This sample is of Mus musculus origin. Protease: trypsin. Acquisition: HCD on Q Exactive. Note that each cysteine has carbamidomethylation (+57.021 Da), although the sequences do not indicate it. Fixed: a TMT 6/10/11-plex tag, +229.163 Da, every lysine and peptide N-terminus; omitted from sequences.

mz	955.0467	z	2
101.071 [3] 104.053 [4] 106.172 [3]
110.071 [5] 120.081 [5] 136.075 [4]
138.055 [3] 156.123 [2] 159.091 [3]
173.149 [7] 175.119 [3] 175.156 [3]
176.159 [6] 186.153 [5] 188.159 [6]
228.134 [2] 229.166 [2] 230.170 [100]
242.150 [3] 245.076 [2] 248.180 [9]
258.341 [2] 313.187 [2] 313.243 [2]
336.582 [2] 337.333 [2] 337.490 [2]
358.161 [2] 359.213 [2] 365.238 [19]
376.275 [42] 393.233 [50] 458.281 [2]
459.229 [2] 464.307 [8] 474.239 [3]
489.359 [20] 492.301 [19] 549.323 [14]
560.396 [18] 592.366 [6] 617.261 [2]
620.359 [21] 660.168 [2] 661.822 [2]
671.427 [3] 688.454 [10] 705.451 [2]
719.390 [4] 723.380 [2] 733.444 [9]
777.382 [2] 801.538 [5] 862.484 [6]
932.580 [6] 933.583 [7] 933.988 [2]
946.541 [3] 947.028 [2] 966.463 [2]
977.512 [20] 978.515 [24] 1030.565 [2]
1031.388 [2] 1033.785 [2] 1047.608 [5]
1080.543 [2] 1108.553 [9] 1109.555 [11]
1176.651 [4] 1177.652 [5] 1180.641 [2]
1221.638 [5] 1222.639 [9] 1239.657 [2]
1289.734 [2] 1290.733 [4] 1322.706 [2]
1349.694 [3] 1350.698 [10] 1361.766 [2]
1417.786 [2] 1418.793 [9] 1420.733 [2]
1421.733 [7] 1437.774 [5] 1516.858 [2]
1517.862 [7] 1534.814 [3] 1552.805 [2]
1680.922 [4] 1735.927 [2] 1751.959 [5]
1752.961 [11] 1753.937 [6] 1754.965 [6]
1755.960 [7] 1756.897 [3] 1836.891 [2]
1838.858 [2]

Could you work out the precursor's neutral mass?
Evaluating 2 × (m/z − 1.00728) gives 1908.079 Da.

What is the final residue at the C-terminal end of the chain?
Lysine, K.

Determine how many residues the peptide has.
The peptide has 13 residues.

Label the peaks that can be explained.
m/z 101.07: imm. Q
m/z 104.05: imm. M
m/z 136.08: imm. Y
m/z 228.13: int VGA
m/z 230.17: intact tag
m/z 242.15: int LQ
m/z 245.08: int ED
m/z 313.19: int LQA
m/z 358.16: int LED
m/z 365.24: a1
m/z 376.28: y1
m/z 393.23: b1
m/z 458.28: y6-17^2
m/z 464.31: a2
m/z 489.36: y2
m/z 492.30: b2
m/z 549.32: b3
m/z 560.40: y3
m/z 592.37: a4
m/z 620.36: b4
m/z 671.43: y4-17
m/z 688.45: y4
m/z 705.45: a5
m/z 733.44: b5
m/z 801.54: y5
m/z 862.48: b6
m/z 932.58: y6
m/z 933.58: y6 iso1
m/z 977.51: b7
m/z 978.52: b7 iso1
m/z 1047.61: y7
m/z 1108.55: b8
m/z 1109.56: b8 iso1
m/z 1176.65: y8
m/z 1177.65: y8 iso1
m/z 1221.64: b9
m/z 1289.73: y9
m/z 1349.69: b10
m/z 1417.79: y11
m/z 1420.73: b11
m/z 1516.86: y12

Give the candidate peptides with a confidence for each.
YVGALEDMLQALK (0.99)